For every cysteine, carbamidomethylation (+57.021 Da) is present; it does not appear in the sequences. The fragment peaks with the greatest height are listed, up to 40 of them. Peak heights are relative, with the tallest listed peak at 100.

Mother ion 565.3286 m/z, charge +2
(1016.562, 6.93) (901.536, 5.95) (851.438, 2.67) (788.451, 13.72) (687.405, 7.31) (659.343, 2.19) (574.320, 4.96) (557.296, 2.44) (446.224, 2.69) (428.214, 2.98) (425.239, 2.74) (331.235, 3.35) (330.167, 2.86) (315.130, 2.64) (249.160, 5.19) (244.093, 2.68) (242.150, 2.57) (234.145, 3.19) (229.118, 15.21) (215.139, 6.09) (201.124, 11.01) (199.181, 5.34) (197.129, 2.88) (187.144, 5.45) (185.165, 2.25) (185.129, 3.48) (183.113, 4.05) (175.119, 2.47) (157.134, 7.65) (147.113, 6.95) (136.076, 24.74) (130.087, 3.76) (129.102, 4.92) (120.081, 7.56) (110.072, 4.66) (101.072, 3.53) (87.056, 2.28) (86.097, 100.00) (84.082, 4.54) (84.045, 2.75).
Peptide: IDITIQDALK (very strong)
Elemental formula: C50H88N12O17; Precursor error: +3.2 ppm; Share of listed intensity explained: 78%; Neutral mass: 1128.643 Da
What each peak is:
mz,ion
147.113,y1+ +K
331.235,y3+ +AL
574.320,y5+ +QD
687.405,y6+ +I
788.451,y7+ +T
901.536,y8+ +I
1016.562,y9+ +D
229.118,b2+ +ID
129.102,y1-H2O+
130.087,y1-NH3+
557.296,y5-NH3+
425.239,b4-H2O+
201.124,a2+
157.134,internal AL-CO
185.129,internal AL
187.144,internal IT-CO
197.129,internal IT-H2O
215.139,internal IT
242.150,internal IQ
244.093,internal QD
315.130,internal QDA
330.167,internal DIT
428.214,internal IQDA
84.045,Imm-Q-NH3
84.082,Imm-K-NH3
86.097,Imm-L/I
101.072,Imm-Q

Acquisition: The proteins were cleaved with trypsin. Tandem mass spectra were obtained by HCD.